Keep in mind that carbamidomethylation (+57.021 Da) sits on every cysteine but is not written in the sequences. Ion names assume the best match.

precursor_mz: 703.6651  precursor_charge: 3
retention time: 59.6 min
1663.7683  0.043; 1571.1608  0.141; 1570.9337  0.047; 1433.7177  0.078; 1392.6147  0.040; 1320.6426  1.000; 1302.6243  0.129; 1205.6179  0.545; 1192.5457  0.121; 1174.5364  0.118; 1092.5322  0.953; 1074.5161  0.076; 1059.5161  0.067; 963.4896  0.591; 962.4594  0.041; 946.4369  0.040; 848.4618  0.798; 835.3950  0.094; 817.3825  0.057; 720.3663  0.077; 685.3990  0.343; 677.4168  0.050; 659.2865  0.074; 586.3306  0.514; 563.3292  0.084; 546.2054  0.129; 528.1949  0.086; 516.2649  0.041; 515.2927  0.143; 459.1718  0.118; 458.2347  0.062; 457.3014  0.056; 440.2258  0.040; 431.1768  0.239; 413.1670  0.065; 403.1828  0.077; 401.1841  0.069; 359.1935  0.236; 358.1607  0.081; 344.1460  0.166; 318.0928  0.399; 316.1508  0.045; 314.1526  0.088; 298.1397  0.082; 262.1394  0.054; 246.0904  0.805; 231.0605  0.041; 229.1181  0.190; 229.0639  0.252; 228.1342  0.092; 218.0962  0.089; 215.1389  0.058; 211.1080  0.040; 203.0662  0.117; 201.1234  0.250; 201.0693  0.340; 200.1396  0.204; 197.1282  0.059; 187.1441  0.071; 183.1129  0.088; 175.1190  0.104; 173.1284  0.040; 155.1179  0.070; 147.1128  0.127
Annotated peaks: 1320.64 = y11 | 1092.53 = y9 | 246.09 = b2 | 848.46 = y7 | 963.49 = y8 | 1205.62 = y10 | 586.33 = y5 | 318.09 = int(SDD) | 685.40 = y6 | 229.06 = b2-17 | 201.12 = int(LS) | 431.18 = int(LSDD) | 359.19 = y3 | 200.14 = int(NL-28) | 229.12 = int(DI) | 344.15 = int(DDI) | 515.29 = y4 | 1302.62 = y11-18 | 147.11 = y1 | 459.17 = int(DDID) | 203.07 = int(SD) | 228.13 = int(NL) | 218.10 = a2 | 183.11 = int(LS-18) | 298.14 = int(LSD-18) | 358.16 = int(DLE) | 1433.72 = y12 | 1074.52 = y9-18 | 262.14 = y2 | 316.15 = int(LSD) | 1663.77 = y14 | 231.06 = int(DD) | 173.13 = int(LS-28) | 440.23 = int(ARPD)
Possible peptides: {"MNLSDDIDLEDYVARPDK": "99%"}
PTMs: none
Mass error: +0.1 ppm
Intensity explained: 78%
Cleavages seen: 14 of 17
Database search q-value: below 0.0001
Neutral mass: 2107.973 Da
Residues whose order the peaks leave open: M1-N2, L3-S4

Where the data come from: Origin (species): Schistosoma mansoni. Recorded for this sample: material: esophageal fragment; time: adult, 45 days after mouse infection. The proteins were cleaved with trypsin.